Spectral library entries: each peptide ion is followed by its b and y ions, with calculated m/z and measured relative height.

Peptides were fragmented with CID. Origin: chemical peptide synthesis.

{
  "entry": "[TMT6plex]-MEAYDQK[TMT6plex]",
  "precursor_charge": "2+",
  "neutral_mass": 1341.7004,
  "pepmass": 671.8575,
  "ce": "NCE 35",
  "peakList": {"361.211": [9, "b1"],"376.276": [11, "y1"],"490.253": [25, "b2"],"504.334": [78, "y2"],"561.290": [15, "b3"],"619.361": [10, "y3"],"724.354": [10, "b4"],"782.425": [11, "y4"],"839.381": [100, "b5"],"853.462": [20, "y5"],"967.439": [5, "b6"],"982.504": [15, "y6"]}
}

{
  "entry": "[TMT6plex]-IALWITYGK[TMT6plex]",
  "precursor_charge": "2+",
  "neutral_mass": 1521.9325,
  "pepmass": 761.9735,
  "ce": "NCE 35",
  "peakList": {"343.254": [32, "b1"],"376.276": [21, "y1"],"414.291": [52, "b2"],"433.297": [29, "y2"],"527.375": [70, "b3"],"555.331": [3, "y7^2+"],"590.850": [3, "y8^2+"],"596.361": [39, "y3"],"697.408": [100, "y4"],"713.455": [82, "b4"],"810.492": [77, "y5"],"826.539": [55, "b5"],"927.586": [22, "b6"],"996.572": [78, "y6"],"1090.650": [7, "b7"],"1109.656": [28, "y7"],"1147.671": [11, "b8"],"1180.693": [48, "y8"]}
}

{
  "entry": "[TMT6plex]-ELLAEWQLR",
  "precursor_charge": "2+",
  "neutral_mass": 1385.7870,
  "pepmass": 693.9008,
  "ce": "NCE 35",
  "peakList": {"288.203": [4, "y2"],"359.213": [31, "b1"],"366.195": [3, "y5^2+"],"416.262": [5, "y3"],"458.256": [3, "y7^2+"],"472.297": [26, "b2"],"514.798": [3, "y8^2+"],"585.381": [38, "b3"],"602.341": [70, "y4"],"656.418": [51, "b4"],"731.383": [22, "y5"],"785.461": [100, "b5"],"802.421": [36, "y6"],"915.505": [29, "y7"],"971.540": [17, "b6"],"1028.589": [36, "y8"],"1099.599": [21, "b7"],"1212.683": [11, "b8"]}
}

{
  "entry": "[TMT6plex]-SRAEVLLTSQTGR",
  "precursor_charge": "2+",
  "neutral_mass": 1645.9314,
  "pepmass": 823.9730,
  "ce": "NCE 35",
  "peakList": {"317.202": [10, "b1"],"333.188": [8, "y3"],"438.251": [4, "y8^2+"],"443.271": [10, "b6^2+"],"461.247": [8, "y4"],"473.303": [29, "b2"],"499.813": [12, "b7^2+"],"544.340": [21, "b3"],"548.279": [12, "y5"],"550.337": [15, "b8^2+"],"587.825": [4, "y11^2+"],"593.853": [12, "b9^2+"],"649.326": [27, "y6"],"657.883": [35, "b10^2+"],"665.875": [21, "y12^2+"],"673.383": [90, "b4"],"708.406": [33, "b11^2+"],"736.917": [56, "b12^2+"],"762.410": [46, "y7"],"772.451": [38, "b5"],"875.495": [25, "y8"],"885.536": [29, "b6"],"974.563": [100, "y9"],"998.620": [33, "b7"],"1099.667": [25, "b8"],"1103.605": [27, "y10"],"1174.643": [71, "y11"],"1186.699": [12, "b9"],"1314.758": [25, "b10"],"1415.806": [10, "b11"],"1472.827": [48, "b12"]}
}

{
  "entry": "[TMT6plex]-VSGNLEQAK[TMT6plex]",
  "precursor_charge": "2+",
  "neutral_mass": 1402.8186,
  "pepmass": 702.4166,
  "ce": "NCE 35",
  "peakList": {"329.239": [35, "b1"],"376.276": [38, "y1"],"416.271": [16, "b2"],"447.313": [34, "y2"],"473.292": [11, "b3"],"575.371": [55, "y3"],"587.335": [49, "b4"],"704.414": [1, "y4"],"817.498": [22, "y5"],"829.462": [62, "b6"],"931.541": [13, "y6"],"957.520": [32, "b7"],"988.562": [25, "y7"],"1028.557": [24, "b8"],"1075.594": [100, "y8"]}
}

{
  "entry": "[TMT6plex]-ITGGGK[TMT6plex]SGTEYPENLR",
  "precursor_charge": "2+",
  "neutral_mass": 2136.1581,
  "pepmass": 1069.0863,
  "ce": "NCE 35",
  "peakList": {"343.254": [9, "b1"],"402.246": [17, "y3"],"444.302": [7, "b2"],"501.323": [3, "b3"],"531.289": [3, "y4"],"558.345": [4, "b4"],"609.366": [2, "b9^2+"],"615.366": [3, "b5"],"628.341": [38, "y5"],"673.888": [9, "b10^2+"],"755.419": [16, "b11^2+"],"761.907": [4, "y11^2+"],"790.418": [5, "y12^2+"],"791.405": [100, "y6"],"803.946": [2, "b12^2+"],"818.928": [11, "y13^2+"],"847.439": [13, "y14^2+"],"868.467": [9, "b13^2+"],"897.963": [27, "y15^2+"],"920.447": [11, "y7"],"925.488": [26, "b14^2+"],"972.624": [30, "b6"],"982.030": [27, "b15^2+"],"1021.495": [10, "y8"],"1059.656": [37, "b7"],"1078.516": [12, "y9"],"1116.678": [5, "b8"],"1165.548": [22, "y10"],"1217.725": [13, "b9"],"1346.768": [93, "b10"],"1509.831": [50, "b11"],"1522.806": [5, "y11"],"1579.828": [6, "y12"],"1606.884": [2, "b12"],"1636.849": [8, "y13"],"1693.871": [22, "y14"],"1735.927": [29, "b13"],"1794.918": [46, "y15"],"1849.970": [8, "b14"],"1963.054": [20, "b15"]}
}

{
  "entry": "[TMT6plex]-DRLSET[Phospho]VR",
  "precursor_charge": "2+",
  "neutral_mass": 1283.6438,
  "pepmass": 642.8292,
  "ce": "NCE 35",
  "peakList": {"274.187": [100, "y2"],"292.626": [2, "y4^2+"],"336.142": [3, "y5^2+"],"345.197": [89, "b1"],"351.211": [1, "b4^2+"],"392.684": [2, "y6^2+"],"415.732": [9, "b5^2+"],"455.201": [30, "y3"],"470.734": [17, "y7^2+"],"501.298": [32, "b2"],"506.239": [9, "b6^2+"],"555.773": [15, "b7^2+"],"614.382": [43, "b3"],"671.276": [13, "y5"],"701.414": [8, "b4"],"784.360": [10, "y6"],"830.457": [69, "b5"],"940.461": [65, "y7"],"1011.471": [10, "b6"],"1110.539": [12, "b7"]}
}

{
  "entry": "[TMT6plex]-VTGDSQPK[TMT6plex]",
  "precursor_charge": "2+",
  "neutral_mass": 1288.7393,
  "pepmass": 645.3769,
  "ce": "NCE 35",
  "peakList": {"329.239": [23, "b1"],"376.276": [15, "y1"],"402.227": [6, "y5^2+"],"430.286": [8, "b2"],"473.328": [97, "y2"],"481.261": [1, "y7^2+"],"487.308": [3, "b3"],"601.387": [24, "y3"],"602.335": [100, "b4"],"688.419": [88, "y4"],"689.367": [22, "b5"],"803.446": [5, "y5"],"817.425": [30, "b6"],"860.468": [6, "y6"],"914.478": [6, "b7"],"961.515": [43, "y7"]}
}

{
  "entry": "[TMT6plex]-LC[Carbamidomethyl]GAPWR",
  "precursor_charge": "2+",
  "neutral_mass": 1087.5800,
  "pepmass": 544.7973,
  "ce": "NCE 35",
  "peakList": {"175.119": [12, "y1"],"343.254": [13, "b1"],"361.198": [1, "y2"],"458.251": [37, "y3"],"503.285": [8, "b2"],"529.288": [55, "y4"],"560.306": [14, "b3"],"586.310": [12, "y5"],"631.344": [100, "b4"],"728.396": [26, "b5"],"746.340": [41, "y6"],"914.476": [26, "b6"]}
}

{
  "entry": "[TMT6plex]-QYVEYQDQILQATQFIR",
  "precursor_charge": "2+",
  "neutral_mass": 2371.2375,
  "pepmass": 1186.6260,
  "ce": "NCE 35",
  "peakList": {"358.229": [10, "b1"],"435.271": [4, "y3"],"521.292": [21, "b2"],"563.330": [5, "y4"],"620.361": [24, "b3"],"664.378": [10, "y5"],"735.415": [18, "y6"],"749.403": [39, "b4"],"863.473": [20, "y7"],"912.466": [16, "b5"],"926.484": [2, "y15^2+"],"976.557": [33, "y8"],"1008.015": [3, "y16^2+"],"1040.525": [24, "b6"],"1089.641": [13, "y9"],"1155.552": [100, "b7"],"1217.700": [61, "y10"],"1283.611": [19, "b8"],"1332.727": [21, "y11"],"1396.695": [24, "b9"],"1460.786": [17, "y12"],"1509.779": [24, "b10"],"1623.849": [32, "y13"],"1637.837": [10, "b11"],"1708.874": [8, "b12"],"1752.891": [18, "y14"],"1809.922": [3, "b13"],"1851.960": [12, "y15"],"1937.981": [1, "b14"]}
}

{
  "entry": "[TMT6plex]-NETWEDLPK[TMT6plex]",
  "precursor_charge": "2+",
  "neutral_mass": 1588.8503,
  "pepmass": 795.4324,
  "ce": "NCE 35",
  "peakList": {"344.213": [5, "b1"],"376.276": [26, "y1"],"473.328": [53, "y2"],"574.303": [11, "b3"],"586.413": [61, "y3"],"701.440": [10, "y4"],"760.383": [7, "b4"],"830.482": [7, "y5"],"889.425": [13, "b5"],"1004.452": [100, "b6"],"1016.561": [8, "y6"],"1117.609": [35, "y7"],"1246.652": [3, "y8"]}
}

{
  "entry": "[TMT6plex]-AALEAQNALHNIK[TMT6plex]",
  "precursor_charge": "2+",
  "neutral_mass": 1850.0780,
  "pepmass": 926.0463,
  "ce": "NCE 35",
  "peakList": {"301.207": [15, "b1"],"372.244": [33, "b2"],"376.276": [78, "y1"],"462.795": [1, "y6^2+"],"485.328": [33, "b3"],"489.360": [32, "y2"],"583.846": [2, "y8^2+"],"603.403": [68, "y3"],"614.371": [83, "b4"],"619.364": [4, "y9^2+"],"624.849": [13, "b10^2+"],"681.870": [30, "b11^2+"],"683.886": [3, "y10^2+"],"685.408": [39, "b5"],"738.412": [11, "b12^2+"],"740.462": [100, "y4"],"775.946": [15, "y12^2+"],"813.467": [43, "b6"],"853.546": [48, "y5"],"927.510": [9, "b7"],"998.547": [72, "b8"],"1038.626": [36, "y7"],"1111.631": [82, "b9"],"1166.684": [18, "y8"],"1237.721": [63, "y9"],"1248.690": [38, "b10"],"1362.733": [31, "b11"],"1366.764": [25, "y10"],"1475.817": [46, "b12"],"1479.848": [14, "y11"],"1550.885": [14, "y12"]}
}